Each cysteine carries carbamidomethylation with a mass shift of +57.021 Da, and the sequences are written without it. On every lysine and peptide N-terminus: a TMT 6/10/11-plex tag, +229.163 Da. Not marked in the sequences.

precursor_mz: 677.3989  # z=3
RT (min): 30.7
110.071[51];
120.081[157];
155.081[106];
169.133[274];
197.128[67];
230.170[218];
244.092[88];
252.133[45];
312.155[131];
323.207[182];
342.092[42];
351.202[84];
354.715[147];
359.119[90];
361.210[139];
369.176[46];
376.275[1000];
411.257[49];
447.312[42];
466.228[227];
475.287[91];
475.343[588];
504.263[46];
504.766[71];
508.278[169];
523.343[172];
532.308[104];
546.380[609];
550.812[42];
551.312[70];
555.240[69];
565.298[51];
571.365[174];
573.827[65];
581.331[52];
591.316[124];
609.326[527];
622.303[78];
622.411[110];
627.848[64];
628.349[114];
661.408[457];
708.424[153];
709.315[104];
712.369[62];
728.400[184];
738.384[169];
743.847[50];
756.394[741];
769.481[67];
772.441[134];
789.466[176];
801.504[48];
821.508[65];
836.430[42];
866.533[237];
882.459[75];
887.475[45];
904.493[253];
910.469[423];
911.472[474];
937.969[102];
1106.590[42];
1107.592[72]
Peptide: LLDHLQNTPFVFK (99%)
PTMs: only the fixed ones | Molecular formula: C91[13C]8H154N20[15N]2O23 | Precursor error: -0.9 ppm | From protein: ATP-dependent RNA helicase (CTHT_0000650, G0RYU9) | Residues: 244-256 | Stretches of unproven order: L1-D3
Marked peaks:
110.071[51] "H immonium";
120.081[157] "F immonium";
155.081[106] "?";
169.133[274] "?";
197.128[67] "?";
230.170[218] "intact tag";
244.092[88] "?";
252.133[45] "?";
312.155[131] "?";
323.207[182] "?";
342.092[42] "?";
351.202[84] "?";
354.715[147] "b4++";
359.119[90] "?";
361.210[139] "?";
369.176[46] "?";
376.275[1000] "y1";
411.257[49] "b5++";
447.312[42] "?";
466.228[227] "?";
475.287[91] "b6++";
475.343[588] "?";
504.263[46] "?";
504.766[71] "?";
508.278[169] "?";
523.343[172] "y2";
532.308[104] "b7++";
546.380[609] "?";
550.812[42] "?";
551.312[70] "?";
555.240[69] "?";
565.298[51] "?";
571.365[174] "b3";
573.827[65] "b8-H2O++";
581.331[52] "?";
591.316[124] "?";
609.326[527] "?";
622.303[78] "?";
622.411[110] "y3";
627.848[64] "?";
628.349[114] "?";
661.408[457] "?";
708.424[153] "b4";
709.315[104] "?";
712.369[62] "?";
728.400[184] "?";
738.384[169] "?";
743.847[50] "?";
756.394[741] "?";
769.481[67] "y4";
772.441[134] "?";
789.466[176] "?";
801.504[48] "?";
821.508[65] "b5";
836.430[42] "?";
866.533[237] "y5";
882.459[75] "?";
887.475[45] "?";
904.493[253] "?";
910.469[423] "?";
911.472[474] "?";
937.969[102] "?";
1106.590[42] "?";
1107.592[72] "?"

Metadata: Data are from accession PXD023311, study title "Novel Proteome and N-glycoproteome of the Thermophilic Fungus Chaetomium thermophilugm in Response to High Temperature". Sample origin: Thermochaetoides thermophila. Experimental condition: strain: CGMCC 3.17990; material: mycelium; medium: CCM medium; time: 3 days growth; temperature: 30, 50 and 55 °C mixed in one TMT set; fraction: 7. Digest: trypsin. Instrument and fragmentation method: Q Exactive Plus, HCD.